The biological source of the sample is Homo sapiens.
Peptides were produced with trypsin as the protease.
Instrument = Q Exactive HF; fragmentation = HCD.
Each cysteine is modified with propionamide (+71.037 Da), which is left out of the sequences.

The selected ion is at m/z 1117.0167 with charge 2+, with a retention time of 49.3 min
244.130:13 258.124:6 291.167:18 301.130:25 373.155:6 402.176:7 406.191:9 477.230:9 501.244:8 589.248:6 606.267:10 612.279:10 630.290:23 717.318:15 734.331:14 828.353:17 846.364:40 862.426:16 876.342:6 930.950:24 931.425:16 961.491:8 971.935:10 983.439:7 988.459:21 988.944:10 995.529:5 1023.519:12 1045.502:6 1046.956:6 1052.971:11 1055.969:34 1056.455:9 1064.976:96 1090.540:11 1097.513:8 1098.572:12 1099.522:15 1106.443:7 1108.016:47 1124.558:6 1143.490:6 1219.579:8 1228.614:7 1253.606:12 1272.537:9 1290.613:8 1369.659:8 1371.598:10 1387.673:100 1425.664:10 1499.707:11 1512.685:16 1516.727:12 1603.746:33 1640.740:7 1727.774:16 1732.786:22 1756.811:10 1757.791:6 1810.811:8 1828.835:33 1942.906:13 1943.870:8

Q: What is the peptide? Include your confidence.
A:
#1 AWDKESEPAEEVKQEADSGK (99%)

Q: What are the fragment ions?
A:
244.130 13 DK internal
258.124 6 b2
291.167 18 y3
301.130 25 ?
373.155 6 b3
402.176 7 ?
406.191 9 y4
477.230 9 y5
501.244 8 b4
589.248 6 y6-17
606.267 10 y6
612.279 10 b5-18
630.290 23 b5
717.318 15 b6
734.331 14 y7
828.353 17 b7-18
846.364 40 b7
862.426 16 y8
876.342 6 ?
930.950 24 y17^2
931.425 16 ?
961.491 8 y9
971.935 10 b17^2
983.439 7 ?
988.459 21 y18^2
988.944 10 ?
995.529 5 ?
1023.519 12 ?
1045.502 6 ?
1046.956 6 ?
1052.971 11 ?
1055.969 34 ?
1056.455 9 ?
1064.976 96 ?
1090.540 11 y10
1097.513 8 ?
1098.572 12 ?
1099.522 15 ?
1106.443 7 ?
1108.016 47 precursor-18^2
1124.558 6 ?
1143.490 6 b10
1219.579 8 y11
1228.614 7 ?
1253.606 12 ?
1272.537 9 b11
1290.613 8 y12
1369.659 8 y13-18
1371.598 10 b12
1387.673 100 y13
1425.664 10 ?
1499.707 11 b13
1512.685 16 ?
1516.727 12 y14
1603.746 33 y15
1640.740 7 ?
1727.774 16 ?
1732.786 22 y16
1756.811 10 b15
1757.791 6 ?
1810.811 8 b16-17
1828.835 33 ?
1942.906 13 ?
1943.870 8 ?

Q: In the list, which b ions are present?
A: b2, b3, b4, b5, b6, b7, b10, b11, b12, b13, b15 and b17.

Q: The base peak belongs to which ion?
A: The peak at m/z 1387.673 is assigned to y13, which represents the last 13 residues (PAEEVKQEADSGK), charge 1+.

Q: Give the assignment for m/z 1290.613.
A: Assignment for m/z 1290.613: y12, i.e. the last 12 residues (AEEVKQEADSGK), charge 1+.

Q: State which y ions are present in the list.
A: y3, y4, y5, y6, y7, y8, y9, y10, y11, y12, y13, y14, y15, y16, y17 and y18.